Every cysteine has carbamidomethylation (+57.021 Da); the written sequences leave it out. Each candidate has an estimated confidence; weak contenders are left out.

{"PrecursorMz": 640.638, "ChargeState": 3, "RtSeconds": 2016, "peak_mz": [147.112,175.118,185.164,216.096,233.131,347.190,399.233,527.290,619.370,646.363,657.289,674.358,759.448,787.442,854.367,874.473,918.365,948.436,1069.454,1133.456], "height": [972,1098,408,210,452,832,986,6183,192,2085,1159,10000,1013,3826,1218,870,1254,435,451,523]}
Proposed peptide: RIEQFLSQNM[Oxidation]YM[Oxidation]AEK (prob. 0.99)
Modifications: oxidation on M10 and oxidation on M12; Calculated mass: 1918.8917 Da; Share of listed intensity explained: 92%; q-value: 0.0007; Precursor neutral mass: 1918.892 Da
Fragment matches:
| m/z | ion |
|---|---|
| 147.112 | y1 |
| 347.190 | y3 |
| 657.289 | y5 |
| 918.365 | y7 |
| 1133.456 | y9 |
| 399.233 | b3 |
| 527.290 | b4 |
| 674.358 | b5 |
| 787.442 | b6 |
| 874.473 | b7 |
| 854.367 | y7-CH4SO |
| 1069.454 | y9-CH4SO |
| 646.363 | a5 |
| 759.448 | a6 |
| 216.096 | int(SQ) |

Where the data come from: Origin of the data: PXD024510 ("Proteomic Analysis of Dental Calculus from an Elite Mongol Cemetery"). Shotgun palaeoproteomics of ancient human dental calculus from Mongol-era elite individuals in permafrost burials was used to detect dietary proteins, especially milk proteins from yak, horse, cattle and sheep/goat. Calculus from 11 adult individuals was analysed, one run per individual, with no experimental groups. Dental calculus demineralised and proteins extracted by SP3 modified for calculus, trypsin digestion; nanoLC on C18 HSS T3 column, Q Exactive or Q Exactive HF, data-dependent top-12 HCD. Recorded for this sample: organism: Homo sapiens; material: dental calculus (archaeological); extract: SP3 protein extraction, trypsin digest. Proteolysis was carried out with trypsin.